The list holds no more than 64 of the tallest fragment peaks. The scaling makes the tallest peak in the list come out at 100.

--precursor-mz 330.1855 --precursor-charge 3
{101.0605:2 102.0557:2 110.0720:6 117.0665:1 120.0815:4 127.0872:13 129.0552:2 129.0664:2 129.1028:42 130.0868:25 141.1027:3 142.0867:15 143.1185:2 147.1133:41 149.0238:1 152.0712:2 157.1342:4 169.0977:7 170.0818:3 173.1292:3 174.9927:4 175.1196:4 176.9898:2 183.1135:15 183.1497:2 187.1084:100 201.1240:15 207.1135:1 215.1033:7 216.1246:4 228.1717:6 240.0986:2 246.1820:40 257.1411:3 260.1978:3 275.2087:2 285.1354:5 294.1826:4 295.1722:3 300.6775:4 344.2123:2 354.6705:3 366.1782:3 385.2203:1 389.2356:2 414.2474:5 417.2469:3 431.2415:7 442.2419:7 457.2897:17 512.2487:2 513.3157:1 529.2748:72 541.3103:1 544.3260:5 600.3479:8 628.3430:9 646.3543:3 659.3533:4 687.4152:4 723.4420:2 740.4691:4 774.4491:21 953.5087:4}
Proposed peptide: DVSGLRDVK, good, 95%
Mods: none
Molecular formula: C41H73N13O15
Calculated mass: 987.5349 Da
Precursor mass error: -0.2 ppm
Matched intensity: 53%
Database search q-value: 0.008
Protein match: GTP-binding protein 4 (Gtpbp4, Q99ME9)
Position in protein: 576-584
Precursor neutral mass: 987.535 Da
Order not fixed by the main ion series: D1-V2, G4-R6
Assigned peaks:
{101.0605:2[?] 102.0557:2[?] 110.0720:6[?] 117.0665:1[?] 120.0815:4[?] 127.0872:13[?] 129.0552:2[?] 129.0664:2[?] 129.1028:42[y1-18] 130.0868:25[y1-17] 141.1027:3[?] 142.0867:15[?] 143.1185:2[?] 147.1133:41[y1] 149.0238:1[?] 152.0712:2[?] 157.1342:4[?] 169.0977:7[?] 170.0818:3[?] 173.1292:3[?] 174.9927:4[?] 175.1196:4[?] 176.9898:2[?] 183.1135:15[?] 183.1497:2[?] 187.1084:100[a2] 201.1240:15[?] 207.1135:1[?] 215.1033:7[b2] 216.1246:4[?] 228.1717:6[y2-18] 240.0986:2[?] 246.1820:40[y2] 257.1411:3[?] 260.1978:3[?] 275.2087:2[?] 285.1354:5[?] 294.1826:4[?] 295.1722:3[?] 300.6775:4[?] 344.2123:2[y6^2+] 354.6705:3[?] 366.1782:3[?] 385.2203:1[internal LRD] 389.2356:2[?] 414.2474:5[internal SGLR] 417.2469:3[?] 431.2415:7[?] 442.2419:7[internal GLRD] 457.2897:17[?] 512.2487:2[?] 513.3157:1[?] 529.2748:72[?] 541.3103:1[?] 544.3260:5[?] 600.3479:8[a6] 628.3430:9[b6] 646.3543:3[?] 659.3533:4[?] 687.4152:4[y6] 723.4420:2[?] 740.4691:4[?] 774.4491:21[y7] 953.5087:4[?]}

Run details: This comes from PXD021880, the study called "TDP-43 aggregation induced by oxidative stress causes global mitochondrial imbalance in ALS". Species of origin: Mus musculus. Digestion was done with trypsin. The measurements were made on Q Exactive HF. Processing: isotope clusters collapsed and converted to charge 1; other peaks left as measured.